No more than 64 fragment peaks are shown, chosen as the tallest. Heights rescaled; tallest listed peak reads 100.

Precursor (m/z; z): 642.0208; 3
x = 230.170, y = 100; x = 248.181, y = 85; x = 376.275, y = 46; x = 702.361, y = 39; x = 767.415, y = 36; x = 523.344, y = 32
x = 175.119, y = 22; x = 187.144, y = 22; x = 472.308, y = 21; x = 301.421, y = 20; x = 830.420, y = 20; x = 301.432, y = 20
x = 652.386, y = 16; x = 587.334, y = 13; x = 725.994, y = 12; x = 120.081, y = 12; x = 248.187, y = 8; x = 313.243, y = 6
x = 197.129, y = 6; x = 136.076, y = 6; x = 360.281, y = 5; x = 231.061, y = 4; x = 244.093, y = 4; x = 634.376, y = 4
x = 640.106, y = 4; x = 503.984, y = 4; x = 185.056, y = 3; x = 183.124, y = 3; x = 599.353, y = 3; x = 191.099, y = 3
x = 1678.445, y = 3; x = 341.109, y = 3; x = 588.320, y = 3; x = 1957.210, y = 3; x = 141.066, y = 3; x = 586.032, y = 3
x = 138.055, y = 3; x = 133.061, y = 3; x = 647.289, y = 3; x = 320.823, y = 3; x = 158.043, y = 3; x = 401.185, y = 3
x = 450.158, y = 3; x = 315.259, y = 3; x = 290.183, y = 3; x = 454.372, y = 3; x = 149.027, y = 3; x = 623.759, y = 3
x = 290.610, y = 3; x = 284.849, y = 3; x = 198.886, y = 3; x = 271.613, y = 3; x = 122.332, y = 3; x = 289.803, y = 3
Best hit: NK(+229.16)DDQITLDEFK(+229.16)
Confidence in the match: 99%
Calculated monoisotopic mass: 1923.0355 Da
Bonds covered: 8 of 11
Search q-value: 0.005
Protein: Visinin-like protein 1 (Vsnl1, P62761)
Position in protein: 161-172
Species: Mus musculus
Neutral mass: 1923.041 Da
Labelled peaks:
376.275 y(1) +K(+229.16)
523.344 y(2) +F
652.386 y(3) +E
767.415 y(4) +D
472.308 b(2) +NK(+229.16)
587.334 b(3) +D
702.361 b(4) +D
830.420 b(5) +Q
634.376 y(3)-H2O
588.320 internal K(+229.16)DD
120.081 F immonium
230.170 cleaved tag

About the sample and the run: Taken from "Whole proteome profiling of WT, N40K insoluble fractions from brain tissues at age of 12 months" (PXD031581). Sample source (organism): Mus musculus. Insoluble proteome of hippocampus from 12-month-old wild-type and N40K transgenic mice (splicing-related Alzheimer's disease model) was profiled to find protein changes in insoluble fractions. Samples were TMT-multiplexed and fractionated by basic pH reverse-phase chromatography before LC-MS/MS. Sample details: run type: fraction series; material: hippocampus; time: 12 months of age; extract: RIPA-insoluble fraction (8 M urea, 2% SDS); tmt mix: wild type and N40K transgenic; fraction: 30. The protease used was trypsin. Acquisition details: instrument Q Exactive HF, fragmentation HCD.